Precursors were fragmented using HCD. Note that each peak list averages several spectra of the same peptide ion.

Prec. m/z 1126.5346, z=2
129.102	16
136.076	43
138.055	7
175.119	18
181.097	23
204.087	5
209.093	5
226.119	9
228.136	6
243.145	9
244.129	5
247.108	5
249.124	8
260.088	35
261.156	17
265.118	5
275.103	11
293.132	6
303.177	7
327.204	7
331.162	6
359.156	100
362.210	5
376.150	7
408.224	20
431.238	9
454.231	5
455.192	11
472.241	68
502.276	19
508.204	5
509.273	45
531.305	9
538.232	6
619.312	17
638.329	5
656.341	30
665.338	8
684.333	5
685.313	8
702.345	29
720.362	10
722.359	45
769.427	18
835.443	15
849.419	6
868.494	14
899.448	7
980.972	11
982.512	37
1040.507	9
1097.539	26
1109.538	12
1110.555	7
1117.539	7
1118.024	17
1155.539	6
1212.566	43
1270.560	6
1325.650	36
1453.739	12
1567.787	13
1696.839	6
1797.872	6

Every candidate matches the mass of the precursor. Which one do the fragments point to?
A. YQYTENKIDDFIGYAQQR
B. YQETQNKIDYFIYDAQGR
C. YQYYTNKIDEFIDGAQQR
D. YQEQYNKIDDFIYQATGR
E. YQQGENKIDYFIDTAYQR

Answer A: YQYTENKIDDFIGYAQQR.

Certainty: almost certain
Ions assigned: Y immonium = 136.08, y1 = 175.12, int. NK = 243.15, int. YT-H2O = 247.11, int. FI = 261.16, int. YT = 265.12, b2-NH3 = 275.10, y2 = 303.18, y3 = 431.24, b3 = 455.19, int. KIDD = 472.24, y4 = 502.28, int. YTEN = 508.20, b4-H2O = 538.23, y5 = 665.34, y6 = 722.36, y7 = 835.44, y15 2+ = 899.45, y16 2+ = 980.97, y8 = 982.51, b8 = 1040.51, y9 = 1097.54, precursor-H2O 2+ = 1117.54, precursor-NH3 2+ = 1118.02, b9 = 1155.54, y10 = 1212.57, b10 = 1270.56, y11 = 1325.65, y12 = 1453.74, y13 = 1567.79, y14 = 1696.84, y15 = 1797.87